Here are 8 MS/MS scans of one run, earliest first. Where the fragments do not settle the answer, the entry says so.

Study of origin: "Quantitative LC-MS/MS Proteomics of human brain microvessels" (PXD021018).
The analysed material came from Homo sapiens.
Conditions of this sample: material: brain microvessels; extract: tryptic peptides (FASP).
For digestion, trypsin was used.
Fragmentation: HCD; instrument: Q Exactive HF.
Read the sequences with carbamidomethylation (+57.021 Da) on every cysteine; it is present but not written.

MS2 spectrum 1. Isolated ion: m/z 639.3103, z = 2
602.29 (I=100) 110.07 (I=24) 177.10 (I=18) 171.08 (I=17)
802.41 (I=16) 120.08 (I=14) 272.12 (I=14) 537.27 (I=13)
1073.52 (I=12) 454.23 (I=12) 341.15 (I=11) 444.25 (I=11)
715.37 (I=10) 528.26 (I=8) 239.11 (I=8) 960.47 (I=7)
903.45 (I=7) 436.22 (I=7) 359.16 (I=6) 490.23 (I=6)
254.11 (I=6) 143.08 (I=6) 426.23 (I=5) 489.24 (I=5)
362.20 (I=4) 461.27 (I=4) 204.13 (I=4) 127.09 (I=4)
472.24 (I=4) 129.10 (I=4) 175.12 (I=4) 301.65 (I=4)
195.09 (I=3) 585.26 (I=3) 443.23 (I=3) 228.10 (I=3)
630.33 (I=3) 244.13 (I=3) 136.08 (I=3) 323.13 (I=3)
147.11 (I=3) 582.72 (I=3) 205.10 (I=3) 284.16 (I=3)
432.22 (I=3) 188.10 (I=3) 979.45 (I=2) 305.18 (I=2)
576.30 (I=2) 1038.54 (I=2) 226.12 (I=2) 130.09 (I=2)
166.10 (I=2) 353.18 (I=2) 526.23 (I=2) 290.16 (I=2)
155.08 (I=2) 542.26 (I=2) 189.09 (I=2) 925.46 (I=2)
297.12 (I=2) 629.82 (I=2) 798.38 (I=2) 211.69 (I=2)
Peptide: GFP(ox)GTSLP(ox)GP(ox)SGR
Est. probability: 0.75
Labelled peaks:
- 120.08: immonium F
- 143.08: int. P(ox)G-CO
- 171.08: int. P(ox)G
- 175.12: y_1
- 177.10: a_2
- 189.09: int. TS
- 205.10: b_2
- 254.11: int. P(ox)GT-H2O
- 272.12: int. P(ox)GT
- 284.16: int. LP(ox)G
- 301.65: y_6++
- 359.16: int. P(ox)GTS
- 432.22: y_4
- 443.23: y_9-H2O++
- 472.24: int. P(ox)GTSL
- 489.24: y_5
- 528.26: y_11-H2O++
- 537.27: y_11++
- 585.26: y_6-NH3
- 602.29: y_6
- 715.37: y_7
- 802.41: y_8
- 903.45: y_9
- 960.47: y_10
- 1073.52: y_11

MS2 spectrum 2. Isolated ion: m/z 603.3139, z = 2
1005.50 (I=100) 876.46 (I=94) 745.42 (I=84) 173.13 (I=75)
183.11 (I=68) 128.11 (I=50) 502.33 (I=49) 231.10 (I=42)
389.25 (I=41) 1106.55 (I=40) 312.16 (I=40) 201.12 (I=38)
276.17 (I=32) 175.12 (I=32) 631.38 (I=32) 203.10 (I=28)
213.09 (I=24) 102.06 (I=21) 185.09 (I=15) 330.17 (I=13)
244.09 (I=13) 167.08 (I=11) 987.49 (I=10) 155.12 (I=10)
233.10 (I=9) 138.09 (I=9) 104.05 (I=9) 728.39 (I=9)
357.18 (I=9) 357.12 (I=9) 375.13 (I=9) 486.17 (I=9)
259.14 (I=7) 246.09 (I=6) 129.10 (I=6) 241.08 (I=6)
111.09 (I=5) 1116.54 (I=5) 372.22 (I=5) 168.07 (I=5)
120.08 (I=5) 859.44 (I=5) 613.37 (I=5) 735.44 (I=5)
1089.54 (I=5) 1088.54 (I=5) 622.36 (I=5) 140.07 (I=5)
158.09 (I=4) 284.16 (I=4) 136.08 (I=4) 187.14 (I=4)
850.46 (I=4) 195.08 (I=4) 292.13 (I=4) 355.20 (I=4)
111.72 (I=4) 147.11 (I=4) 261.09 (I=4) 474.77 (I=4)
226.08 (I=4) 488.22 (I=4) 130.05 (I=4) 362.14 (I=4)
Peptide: VTEMNELLTR
Est. probability: 0.99
Labelled peaks:
- 102.06: immonium E
- 104.05: immonium M
- 158.09: y_1-NH3
- 173.13: a_2
- 175.12: y_1
- 183.11: b_2-H2O
- 201.12: b_2
- 203.10: int. TE-CO
- 213.09: int. TE-H2O
- 226.08: int. NE-H2O
- 231.10: int. TE
- 233.10: int. EM-CO
- 244.09: int. NE
- 246.09: int. MN
- 259.14: y_2-NH3
- 261.09: int. EM
- 276.17: y_2
- 312.16: b_3-H2O
- 330.17: b_3
- 357.12: int. EMN-H2O
- 357.18: int. NEL
- 362.14: int. TEM
- 372.22: y_3-NH3
- 375.13: int. EMN
- 389.25: y_3
- 488.22: int. MNEL
- 502.33: y_4
- 613.37: y_5-H2O
- 631.38: y_5
- 728.39: y_6-NH3
- 745.42: y_6
- 859.44: y_7-NH3
- 876.46: y_7
- 987.49: y_8-H2O
- 1005.50: y_8
- 1088.54: y_9-H2O
- 1089.54: y_9-H2O 13C
- 1106.55: y_9

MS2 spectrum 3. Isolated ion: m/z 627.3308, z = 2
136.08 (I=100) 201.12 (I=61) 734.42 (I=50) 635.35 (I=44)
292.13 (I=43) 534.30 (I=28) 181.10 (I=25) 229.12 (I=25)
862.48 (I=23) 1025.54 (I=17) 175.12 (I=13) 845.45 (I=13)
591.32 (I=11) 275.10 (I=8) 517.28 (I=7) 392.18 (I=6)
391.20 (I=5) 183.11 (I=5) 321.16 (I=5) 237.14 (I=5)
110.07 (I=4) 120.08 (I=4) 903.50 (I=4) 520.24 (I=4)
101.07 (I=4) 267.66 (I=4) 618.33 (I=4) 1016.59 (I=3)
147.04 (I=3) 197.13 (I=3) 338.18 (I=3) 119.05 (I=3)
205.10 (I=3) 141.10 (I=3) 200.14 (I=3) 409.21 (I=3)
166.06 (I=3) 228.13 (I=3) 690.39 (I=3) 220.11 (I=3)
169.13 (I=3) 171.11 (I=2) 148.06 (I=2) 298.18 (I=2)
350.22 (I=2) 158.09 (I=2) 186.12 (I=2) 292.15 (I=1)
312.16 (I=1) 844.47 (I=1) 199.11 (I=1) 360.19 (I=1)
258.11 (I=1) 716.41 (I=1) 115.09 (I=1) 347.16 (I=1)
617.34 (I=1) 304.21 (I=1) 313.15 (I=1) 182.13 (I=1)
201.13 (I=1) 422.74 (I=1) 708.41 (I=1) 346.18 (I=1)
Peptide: DIYQVTPVYR
Est. probability: 0.99
Labelled peaks:
- 101.07: immonium Q
- 136.08: immonium Y
- 158.09: y_1-NH3
- 169.13: int. PV-CO
- 171.11: int. TP-CO
- 175.12: y_1
- 181.10: int. TP-H2O
- 197.13: int. PV
- 199.11: int. TP
- 200.14: int. QV-CO
- 201.12: a_2
- 228.13: int. QV
- 229.12: b_2
- 292.13: int. YQ
- 298.18: int. VTP
- 321.16: y_2-NH3
- 338.18: y_2
- 360.19: int. PVY
- 391.20: int. YQV
- 392.18: b_3
- 422.74: y_7-H2O++
- 517.28: y_4-NH3
- 520.24: b_4
- 534.30: y_4
- 617.34: y_5-H2O
- 618.33: prec-H2O++
- 635.35: y_5
- 716.41: y_6-H2O
- 734.42: y_6
- 844.47: y_7-H2O
- 845.45: y_7-NH3
- 862.48: y_7
- 1025.54: y_8

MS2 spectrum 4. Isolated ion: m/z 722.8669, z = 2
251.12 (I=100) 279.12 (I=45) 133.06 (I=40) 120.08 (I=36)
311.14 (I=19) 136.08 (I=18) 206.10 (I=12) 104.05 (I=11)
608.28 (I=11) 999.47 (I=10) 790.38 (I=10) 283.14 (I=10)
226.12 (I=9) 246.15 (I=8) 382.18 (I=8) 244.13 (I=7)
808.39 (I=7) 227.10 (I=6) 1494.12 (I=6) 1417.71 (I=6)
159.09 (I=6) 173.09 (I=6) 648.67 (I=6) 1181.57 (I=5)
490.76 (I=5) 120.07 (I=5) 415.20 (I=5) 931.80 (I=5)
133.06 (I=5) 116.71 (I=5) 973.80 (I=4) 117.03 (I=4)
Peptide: MFLGDNAHLSIIN
Est. probability: 0.65
Labelled peaks:
- 104.05: immonium M
- 120.08: immonium F
- 133.06: y_1
- 246.15: y_2
- 251.12: a_2
- 279.12: b_2
- 999.47: b_9
- 1181.57: b_11-H2O

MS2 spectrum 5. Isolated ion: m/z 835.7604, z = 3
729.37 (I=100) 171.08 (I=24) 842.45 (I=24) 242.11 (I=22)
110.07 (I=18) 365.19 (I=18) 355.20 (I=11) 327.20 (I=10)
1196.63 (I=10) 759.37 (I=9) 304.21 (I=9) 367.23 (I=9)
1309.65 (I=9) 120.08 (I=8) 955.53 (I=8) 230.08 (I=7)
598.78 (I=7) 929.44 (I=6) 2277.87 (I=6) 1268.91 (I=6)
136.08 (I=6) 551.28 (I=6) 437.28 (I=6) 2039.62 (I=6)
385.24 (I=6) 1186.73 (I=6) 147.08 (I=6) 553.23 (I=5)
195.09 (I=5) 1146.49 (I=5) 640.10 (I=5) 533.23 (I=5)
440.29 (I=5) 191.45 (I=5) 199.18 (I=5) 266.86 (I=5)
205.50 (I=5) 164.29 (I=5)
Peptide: GPTGIEGFP(ox)GPP(ox)GLP(ox)GAIIPGQTGNR
Est. probability: 0.35
Labelled peaks:
- 120.08: immonium F
- 171.08: int. P(ox)G
- 242.11: int. P(ox)GA
- 355.20: int. LP(ox)GA
- 365.19: y_7++
- 551.28: int. P(ox)GPP(ox)GL
- 729.37: y_7
- 759.37: b_8
- 842.45: y_8
- 929.44: b_10
- 955.53: y_9
- 1196.63: y_12
- 1309.65: b_14

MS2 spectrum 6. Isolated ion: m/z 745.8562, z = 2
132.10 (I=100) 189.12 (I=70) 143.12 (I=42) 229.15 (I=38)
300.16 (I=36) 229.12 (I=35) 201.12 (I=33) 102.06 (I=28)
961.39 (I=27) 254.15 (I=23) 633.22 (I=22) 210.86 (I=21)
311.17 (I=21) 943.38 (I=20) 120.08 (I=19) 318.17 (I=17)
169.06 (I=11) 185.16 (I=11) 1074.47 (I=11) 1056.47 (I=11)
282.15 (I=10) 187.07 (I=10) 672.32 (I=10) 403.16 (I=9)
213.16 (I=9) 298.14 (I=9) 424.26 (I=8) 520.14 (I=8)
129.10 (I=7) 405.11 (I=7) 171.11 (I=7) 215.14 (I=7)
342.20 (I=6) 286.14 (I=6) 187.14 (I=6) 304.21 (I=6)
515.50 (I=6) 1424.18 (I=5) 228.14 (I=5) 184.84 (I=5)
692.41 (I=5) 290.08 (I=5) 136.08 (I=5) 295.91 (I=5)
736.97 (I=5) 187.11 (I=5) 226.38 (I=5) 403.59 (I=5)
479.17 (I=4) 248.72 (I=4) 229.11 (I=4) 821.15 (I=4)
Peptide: LGGTIDDCELVEGL
Est. probability: 0.99
Labelled peaks:
- 102.06: immonium E
- 132.10: y_1
- 143.12: a_2
- 169.06: int. EG-H2O
- 171.11: b_2
- 185.16: int. LV-CO
- 187.07: int. EG
- 187.14: int. TI-CO
- 189.12: y_2
- 201.12: int. ID-CO
- 213.16: int. LV
- 215.14: int. TI
- 228.14: b_3
- 229.12: int. ID
- 286.14: int. VEG
- 290.08: int. CE
- 300.16: y_3-H2O
- 311.17: b_4-H2O
- 318.17: y_3
- 342.20: int. ELV
- 403.16: int. CEL
- 405.11: int. DCE
- 424.26: b_5-H2O
- 520.14: int. DDCE
- 672.32: b_7
- 943.38: b_9-H2O
- 961.39: b_9
- 1056.47: b_10-H2O
- 1074.47: b_10

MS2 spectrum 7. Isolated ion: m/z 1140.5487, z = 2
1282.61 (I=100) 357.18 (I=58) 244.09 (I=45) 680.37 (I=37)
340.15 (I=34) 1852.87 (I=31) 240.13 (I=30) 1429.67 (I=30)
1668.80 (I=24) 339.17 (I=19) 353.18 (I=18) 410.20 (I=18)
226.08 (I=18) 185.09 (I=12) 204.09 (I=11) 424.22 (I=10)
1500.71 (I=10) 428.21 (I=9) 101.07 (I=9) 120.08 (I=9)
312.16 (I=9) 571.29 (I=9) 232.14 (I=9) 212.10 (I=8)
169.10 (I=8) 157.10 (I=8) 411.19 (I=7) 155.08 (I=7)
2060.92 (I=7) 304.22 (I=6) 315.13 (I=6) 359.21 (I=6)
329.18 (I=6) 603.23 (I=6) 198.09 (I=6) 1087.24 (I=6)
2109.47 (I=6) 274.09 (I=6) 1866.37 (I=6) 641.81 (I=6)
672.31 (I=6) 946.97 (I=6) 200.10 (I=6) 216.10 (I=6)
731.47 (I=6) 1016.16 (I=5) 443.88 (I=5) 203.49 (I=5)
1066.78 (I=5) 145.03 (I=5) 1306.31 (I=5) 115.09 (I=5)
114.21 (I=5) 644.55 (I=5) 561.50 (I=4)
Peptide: QDIAPSPAAFPNFEDSTLFGR
Est. probability: 0.90
Labelled peaks:
- 101.07: a_1
- 120.08: immonium F
- 157.10: int. PS-CO
- 169.10: int. AP
- 185.09: int. PS
- 212.10: int. PN
- 216.10: a_2
- 226.08: b_2-H2O
- 232.14: y_2
- 240.13: int. PAA
- 244.09: b_2
- 329.18: a_3
- 339.17: b_3-H2O
- 340.15: b_3-NH3
- 353.18: int. APSP
- 357.18: b_3
- 410.20: b_4-H2O
- 411.19: b_4-NH3
- 424.22: int. PSPAA
- 428.21: b_4
- 571.29: int. PSPAAF
- 641.81: y_11++
- 680.37: y_6
- 1282.61: y_11
- 1429.67: y_12
- 1500.71: y_13
- 1668.80: y_15
- 1852.87: y_17

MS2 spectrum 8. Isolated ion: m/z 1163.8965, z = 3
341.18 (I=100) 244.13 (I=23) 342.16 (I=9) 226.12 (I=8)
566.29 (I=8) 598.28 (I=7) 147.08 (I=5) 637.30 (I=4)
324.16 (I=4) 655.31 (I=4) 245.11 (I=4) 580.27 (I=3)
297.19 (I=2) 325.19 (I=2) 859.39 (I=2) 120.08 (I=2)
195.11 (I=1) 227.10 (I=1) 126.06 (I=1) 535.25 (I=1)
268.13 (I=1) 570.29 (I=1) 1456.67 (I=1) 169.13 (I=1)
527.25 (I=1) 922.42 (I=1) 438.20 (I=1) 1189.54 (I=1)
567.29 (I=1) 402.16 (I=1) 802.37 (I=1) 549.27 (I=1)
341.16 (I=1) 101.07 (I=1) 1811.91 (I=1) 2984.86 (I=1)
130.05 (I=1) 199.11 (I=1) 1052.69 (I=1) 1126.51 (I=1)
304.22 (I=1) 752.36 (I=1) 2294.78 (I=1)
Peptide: not identified